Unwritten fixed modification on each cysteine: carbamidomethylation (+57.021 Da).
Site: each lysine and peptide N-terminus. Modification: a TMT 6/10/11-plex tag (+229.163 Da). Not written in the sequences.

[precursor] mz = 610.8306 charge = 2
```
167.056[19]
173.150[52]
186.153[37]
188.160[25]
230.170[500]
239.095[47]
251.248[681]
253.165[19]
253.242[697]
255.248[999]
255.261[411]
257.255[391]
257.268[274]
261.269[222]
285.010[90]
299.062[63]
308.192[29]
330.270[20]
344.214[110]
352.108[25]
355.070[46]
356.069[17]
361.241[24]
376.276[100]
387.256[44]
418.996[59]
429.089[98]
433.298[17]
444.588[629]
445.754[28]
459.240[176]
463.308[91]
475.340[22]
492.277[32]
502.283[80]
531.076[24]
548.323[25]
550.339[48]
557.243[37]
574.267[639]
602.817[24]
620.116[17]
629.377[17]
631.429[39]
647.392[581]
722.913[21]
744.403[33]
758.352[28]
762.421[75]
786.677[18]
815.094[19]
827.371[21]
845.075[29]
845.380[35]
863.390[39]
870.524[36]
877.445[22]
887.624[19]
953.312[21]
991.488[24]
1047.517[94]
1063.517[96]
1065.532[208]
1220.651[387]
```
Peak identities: 376.276 = y1 +K, 463.308 = y2 +S, 550.339 = y3 +S, 647.392 = y4 +P, 762.421 = y5 +D, 877.445 = y6 +D, 344.214 = b1 +N, 459.240 = b2 +D, 574.267 = b3 +D, 758.352 = b5 +PS, 845.380 = b6 +S, 629.377 = y4-H2O, 744.403 = y5-H2O, 557.243 = b3-NH3, 827.371 = b6-H2O, 1220.651 = prec, 230.170 = intact tag
Proposed sequence: NDDPSSK, probability 99%
Molecular formula: C45[13C]8H87N11[15N]2O19 | Mass error: +1.3 ppm | Matched intensity: 33% | Bonds covered: 6 of 6 | Protein: Ras-related protein Rab-35 (A0A3Q2E3T5) | Protein positions: 122-128 | Residues whose order the peaks leave open: none

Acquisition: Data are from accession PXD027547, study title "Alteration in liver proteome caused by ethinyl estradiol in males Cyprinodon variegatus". Origin (species): Cyprinodon variegatus. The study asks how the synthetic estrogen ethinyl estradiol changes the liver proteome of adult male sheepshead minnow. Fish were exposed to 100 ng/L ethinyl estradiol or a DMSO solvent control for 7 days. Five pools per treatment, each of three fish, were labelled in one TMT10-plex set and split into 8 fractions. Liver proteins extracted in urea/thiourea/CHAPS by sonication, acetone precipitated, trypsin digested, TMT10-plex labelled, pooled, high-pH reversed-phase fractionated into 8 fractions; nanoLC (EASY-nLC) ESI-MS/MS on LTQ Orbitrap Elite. Conditions of this sample: run type: fraction series; material: liver; sex: male; TMT mix: 5 ethinyl estradiol 100 ng/L pools and 5 solvent control (DMSO) pools; time: 7 days exposure. Proteins were digested with trypsin. The data come from LTQ Orbitrap Elite.